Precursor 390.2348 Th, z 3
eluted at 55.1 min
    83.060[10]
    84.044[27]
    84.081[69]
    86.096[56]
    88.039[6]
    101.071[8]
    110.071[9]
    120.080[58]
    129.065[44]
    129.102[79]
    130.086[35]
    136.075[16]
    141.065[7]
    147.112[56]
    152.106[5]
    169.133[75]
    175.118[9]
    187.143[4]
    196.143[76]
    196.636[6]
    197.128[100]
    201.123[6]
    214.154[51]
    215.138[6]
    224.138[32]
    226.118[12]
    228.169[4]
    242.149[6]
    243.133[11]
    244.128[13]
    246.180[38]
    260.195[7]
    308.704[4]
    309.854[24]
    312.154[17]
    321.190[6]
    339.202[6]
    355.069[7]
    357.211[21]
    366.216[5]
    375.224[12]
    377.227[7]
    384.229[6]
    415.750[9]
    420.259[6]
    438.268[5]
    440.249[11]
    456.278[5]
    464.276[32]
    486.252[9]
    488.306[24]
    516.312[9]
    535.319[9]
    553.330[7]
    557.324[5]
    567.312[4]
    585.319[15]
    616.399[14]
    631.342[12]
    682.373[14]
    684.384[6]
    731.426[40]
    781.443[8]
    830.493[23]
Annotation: 147.112 y1 +K | 246.180 y2 +V | 375.224 y3 +E | 488.306 y4 +L | 616.399 y5 +K | 308.704 y5(2+) | 731.426 y6 +D | 366.216 y6(2+) | 830.493 y7 +V | 415.750 y7(2+) | 464.276 y8(2+) +P | 309.854 y8(3+) | 242.149 b2 +QI | 339.202 b3 +P | 438.268 b4 +V | 129.102 y1-18 | 130.086 y1-17 | 228.169 y2-18 | 357.211 y3-18 | 224.138 b2-18 | 321.190 b3-18 | 420.259 b4-18 | 101.071 a1 | 214.154 a2 | 384.229 precursor-18(3+) | 312.154 PVD internal | 440.249 PVDK internal | 456.278 VDKL internal | 486.252 DKLE internal | 553.330 PVDKL internal | 682.373 PVDKLE internal | 84.044 imm(E-18) | 84.081 imm(K-17) | 86.096 imm(L/I) | 88.039 imm(D)
Proposed peptide: QIPVDKLEVK
Estimated confidence: 99%
Chemical formula: C53H93N13O16
Mass error: -3.2 ppm
Intensity explained: 58%
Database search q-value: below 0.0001
Observed mass: 1167.683 Da

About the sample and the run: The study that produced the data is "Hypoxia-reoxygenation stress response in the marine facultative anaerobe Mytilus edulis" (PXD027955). Taxon: Mytilus edulis. The study tests how isolated mitochondria of the blue mussel respond to acute hypoxia-reoxygenation stress (10 min anoxia then 15 min reoxygenation) compared with normoxic controls. Enriched mitochondrial phosphoproteins were analysed by label-free LC-MS/MS in five biological replicates per condition. The sample: material: digestive gland mitochondria; extract: phosphoprotein enrichment; treatment: normoxic control. Proteins were subjected to digestion with trypsin. Measured on Q Exactive.